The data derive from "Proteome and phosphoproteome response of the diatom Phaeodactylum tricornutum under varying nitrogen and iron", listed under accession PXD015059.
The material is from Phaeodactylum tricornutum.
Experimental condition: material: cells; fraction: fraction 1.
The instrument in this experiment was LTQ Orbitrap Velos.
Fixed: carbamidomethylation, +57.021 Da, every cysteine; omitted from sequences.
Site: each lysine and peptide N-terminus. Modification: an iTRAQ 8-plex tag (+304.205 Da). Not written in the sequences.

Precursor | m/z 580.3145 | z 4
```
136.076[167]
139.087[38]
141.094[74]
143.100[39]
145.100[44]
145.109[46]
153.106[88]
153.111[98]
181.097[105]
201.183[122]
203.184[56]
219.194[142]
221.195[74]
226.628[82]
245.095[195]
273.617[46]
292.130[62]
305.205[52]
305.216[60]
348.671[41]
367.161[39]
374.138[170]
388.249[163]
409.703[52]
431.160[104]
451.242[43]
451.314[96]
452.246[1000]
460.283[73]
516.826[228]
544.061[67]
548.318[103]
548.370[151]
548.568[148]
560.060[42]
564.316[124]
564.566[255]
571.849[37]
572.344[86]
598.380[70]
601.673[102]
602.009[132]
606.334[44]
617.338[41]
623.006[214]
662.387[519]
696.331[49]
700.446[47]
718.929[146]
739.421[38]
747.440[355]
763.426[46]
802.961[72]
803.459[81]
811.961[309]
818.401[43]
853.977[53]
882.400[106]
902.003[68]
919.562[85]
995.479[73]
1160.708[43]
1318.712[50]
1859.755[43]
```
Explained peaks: 451.314 is y1+, 548.370 is y2+, 919.562 is y5+, 460.283 is y5++, 516.826 is y6++, 1160.708 is y7+, 662.387 is y8++, 718.929 is y9++, 747.440 is y10++, 811.961 is y11++, 623.006 is y13+++, 452.246 is b1+, 696.331 is b3+, 882.400 is b5+, 995.479 is b6+, 571.849 is y7-H2O++, 572.344 is y7-NH3++, 802.961 is y11-H2O++, 818.401 is b5-CH4SO+, 564.316 is p-CH4SO++++, 245.095 is int PM[Oxidation], 292.130 is int YQ, 374.138 is int PM[Oxidation]E, 431.160 is int PM[Oxidation]EG, 136.076 is immonium Y, 305.216 is whole tag, 564.566 is p-CH4SO++++ isotope, 803.459 is y11-H2O++ isotope
Proposed sequence: M[Oxidation]PM[Oxidation]EGLYQIQSRPK
Assignment confidence: leaning
Other candidates: M[Oxidation]P[Oxidation]MEGLYQIQSRPK (doubtful)